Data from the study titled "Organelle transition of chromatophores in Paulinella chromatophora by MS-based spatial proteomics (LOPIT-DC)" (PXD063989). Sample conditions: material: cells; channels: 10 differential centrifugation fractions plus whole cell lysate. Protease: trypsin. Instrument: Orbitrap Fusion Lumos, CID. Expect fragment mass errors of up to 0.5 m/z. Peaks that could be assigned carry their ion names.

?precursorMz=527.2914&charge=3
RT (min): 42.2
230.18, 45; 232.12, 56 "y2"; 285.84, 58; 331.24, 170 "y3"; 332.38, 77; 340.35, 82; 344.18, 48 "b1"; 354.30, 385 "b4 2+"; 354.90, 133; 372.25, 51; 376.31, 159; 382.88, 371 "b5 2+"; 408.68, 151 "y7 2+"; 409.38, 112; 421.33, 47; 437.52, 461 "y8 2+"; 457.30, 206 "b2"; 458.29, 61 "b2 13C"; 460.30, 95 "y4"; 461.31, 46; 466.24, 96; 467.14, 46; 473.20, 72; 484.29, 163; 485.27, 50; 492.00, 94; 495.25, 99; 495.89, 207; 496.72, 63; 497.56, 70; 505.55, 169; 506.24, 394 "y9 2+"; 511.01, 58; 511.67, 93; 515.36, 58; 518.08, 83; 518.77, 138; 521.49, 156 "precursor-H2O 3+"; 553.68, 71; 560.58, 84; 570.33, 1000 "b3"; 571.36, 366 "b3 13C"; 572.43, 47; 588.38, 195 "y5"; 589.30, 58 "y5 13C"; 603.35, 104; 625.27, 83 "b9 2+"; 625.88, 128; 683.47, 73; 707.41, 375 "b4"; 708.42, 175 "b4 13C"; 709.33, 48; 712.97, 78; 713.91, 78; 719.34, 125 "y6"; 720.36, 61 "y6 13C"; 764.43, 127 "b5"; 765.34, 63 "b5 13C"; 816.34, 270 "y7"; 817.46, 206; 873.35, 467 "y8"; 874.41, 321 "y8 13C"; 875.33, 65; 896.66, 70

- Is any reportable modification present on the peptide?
  Yes, namely a TMT 6/10/11-plex tag on the N-terminus.

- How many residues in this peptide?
  Length: 12 residues.

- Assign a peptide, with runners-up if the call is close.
  (tmt)-NLIHGPMQEVGR, very strong

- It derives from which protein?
  Photosystem II protein PsbQ (PCC_0393, B1X4G4), residues 74 to 85.

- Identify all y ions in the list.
  y2, y3, y4, y5, y6, y7, y8 and y9.